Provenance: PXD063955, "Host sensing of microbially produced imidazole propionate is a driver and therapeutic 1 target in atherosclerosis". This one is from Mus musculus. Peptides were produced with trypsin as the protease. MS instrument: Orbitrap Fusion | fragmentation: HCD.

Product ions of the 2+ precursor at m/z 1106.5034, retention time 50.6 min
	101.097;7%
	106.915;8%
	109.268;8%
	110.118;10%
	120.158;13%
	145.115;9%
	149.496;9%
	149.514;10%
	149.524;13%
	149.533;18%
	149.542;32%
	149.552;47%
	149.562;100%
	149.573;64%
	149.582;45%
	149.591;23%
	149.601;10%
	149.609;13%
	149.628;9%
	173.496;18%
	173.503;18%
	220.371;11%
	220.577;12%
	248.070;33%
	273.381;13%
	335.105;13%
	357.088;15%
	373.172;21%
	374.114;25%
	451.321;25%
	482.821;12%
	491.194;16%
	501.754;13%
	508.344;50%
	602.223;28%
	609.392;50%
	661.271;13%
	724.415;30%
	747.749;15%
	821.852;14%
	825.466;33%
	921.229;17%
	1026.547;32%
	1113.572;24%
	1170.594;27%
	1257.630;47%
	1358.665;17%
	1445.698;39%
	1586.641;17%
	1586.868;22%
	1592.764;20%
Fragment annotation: 451.321 y1+ +K(+304.21); 508.344 y2+ +G; 609.392 y3+ +T; 724.415 y4+ +D; 825.466 y5+ +T; 1026.547 y7+ +SN; 1113.572 y8+ +S; 1170.594 y9+ +G; 1257.630 y10+ +S; 1358.665 y11+ +T; 1445.698 y12+ +S; 1592.764 y13+ +F; 248.070 b2+ +SC(+57.02); 335.105 b3+ +S; 491.194 b5+ +GV; 374.114 b4-H2O+; 602.223 b6-H2O+; 373.172 internal SGVE
Peptide call: SC(+57.02)SGVEFSTSGSSNTDTGK(+304.21) (prob. 99%)
PTMs: carbamidomethylation on C2 and a TMTpro tag on K19 | Chemical formula: C82[13C]7H143N23[15N]2O38S | Calculated monoisotopic mass: 2210.9922 Da | Share of listed intensity explained: 45% | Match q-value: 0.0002 | Residues the ladder does not order: S1-C2, G4-V5, S13-N14